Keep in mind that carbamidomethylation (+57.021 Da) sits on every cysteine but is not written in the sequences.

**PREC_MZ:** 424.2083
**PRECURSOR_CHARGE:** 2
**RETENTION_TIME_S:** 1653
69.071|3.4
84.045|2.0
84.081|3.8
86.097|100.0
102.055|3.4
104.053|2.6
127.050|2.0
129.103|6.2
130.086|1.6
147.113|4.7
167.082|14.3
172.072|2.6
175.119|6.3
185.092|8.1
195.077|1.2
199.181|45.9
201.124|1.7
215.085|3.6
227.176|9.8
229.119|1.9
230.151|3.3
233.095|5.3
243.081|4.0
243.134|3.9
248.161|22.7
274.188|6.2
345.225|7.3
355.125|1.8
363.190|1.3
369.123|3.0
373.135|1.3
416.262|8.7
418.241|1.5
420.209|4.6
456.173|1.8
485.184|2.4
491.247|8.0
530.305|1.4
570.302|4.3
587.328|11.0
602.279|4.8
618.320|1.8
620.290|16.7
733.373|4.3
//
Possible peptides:
1. EMGNAAVR (prob. 99%)
Mods: none
Molecular formula: C33H58N12O12S
Calculated mass: 846.4018 Da
Share of listed intensity explained: 18%
Bond coverage: 6 of 7
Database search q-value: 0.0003
Stretches of unproven order: E1-M2
Fragment annotation:
- y1, 175.119
- y2, 274.188
- y3, 345.225
- y4, 416.262
- y5, 530.305
- y6, 587.328
- y6-NH3, 570.302
- b2-H2O, 243.081
- b5-H2O, 485.184
- a1, 102.055
- a2, 233.095
- E-H2O immonium, 84.045
- M immonium, 104.053
Probably co-isolated: IIEAGDTK [z=2] - y1 147.113, b2 227.176, y2 248.161, y3 363.190, y4 420.209, y5 491.247, y6 620.290, y7 733.373

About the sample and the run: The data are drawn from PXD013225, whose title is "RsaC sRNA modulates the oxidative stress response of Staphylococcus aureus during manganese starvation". Derived from Staphylococcus aureus. Conditions of this sample: material: cytoplasmic proteins; method: label-free nanoLC-MS/MS. The digest was prepared with trypsin.